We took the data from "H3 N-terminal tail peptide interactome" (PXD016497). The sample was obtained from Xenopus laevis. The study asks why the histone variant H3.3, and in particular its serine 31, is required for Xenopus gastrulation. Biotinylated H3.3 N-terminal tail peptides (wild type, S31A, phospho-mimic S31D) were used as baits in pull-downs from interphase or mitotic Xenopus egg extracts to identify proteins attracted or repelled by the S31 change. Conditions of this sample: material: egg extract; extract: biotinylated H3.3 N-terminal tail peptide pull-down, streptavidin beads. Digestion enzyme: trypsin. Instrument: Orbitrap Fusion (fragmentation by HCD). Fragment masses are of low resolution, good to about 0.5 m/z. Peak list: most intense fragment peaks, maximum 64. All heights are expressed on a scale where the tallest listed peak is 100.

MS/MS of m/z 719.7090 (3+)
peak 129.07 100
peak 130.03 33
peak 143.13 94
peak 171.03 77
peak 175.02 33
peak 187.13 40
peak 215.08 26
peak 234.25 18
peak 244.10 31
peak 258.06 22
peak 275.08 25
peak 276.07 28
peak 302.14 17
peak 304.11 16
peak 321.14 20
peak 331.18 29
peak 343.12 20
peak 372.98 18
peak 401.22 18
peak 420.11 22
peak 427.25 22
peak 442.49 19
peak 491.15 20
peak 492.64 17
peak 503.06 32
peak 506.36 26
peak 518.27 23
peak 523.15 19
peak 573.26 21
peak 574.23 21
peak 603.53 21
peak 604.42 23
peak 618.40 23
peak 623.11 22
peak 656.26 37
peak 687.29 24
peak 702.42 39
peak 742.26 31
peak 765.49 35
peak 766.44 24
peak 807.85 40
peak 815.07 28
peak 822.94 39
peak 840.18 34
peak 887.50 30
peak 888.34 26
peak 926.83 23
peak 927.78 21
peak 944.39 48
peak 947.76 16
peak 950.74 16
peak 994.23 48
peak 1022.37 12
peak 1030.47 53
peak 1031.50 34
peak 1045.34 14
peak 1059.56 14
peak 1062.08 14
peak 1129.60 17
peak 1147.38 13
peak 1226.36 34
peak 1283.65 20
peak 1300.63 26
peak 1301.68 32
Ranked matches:
#1 AVVNEDTQGNVSQLQAEVKK - secure, 99%
Modifications: none; Chemical formula: C90H153N27O34; Precursor error: -1.0 ppm; Explained intensity: 40%; Bonds covered: 12 of 19; Residues the ladder does not order: A1-V2, T7-Q8, G9-N10, S12-L14, E17-V18
Fragment ions:
  129.07 y1-H2O
  143.13 a2
  171.03 b2
  1030.47 y9
  944.39 y17++
  994.23 y18++
  702.42 y6
  822.94 y15++
  765.49 y14++
  1031.50 y9 isotope
  503.06 y4
  887.50 y16++
  1300.63 y12
  275.08 y2
  258.06 y2-NH3
  574.23 y5
  1129.60 y10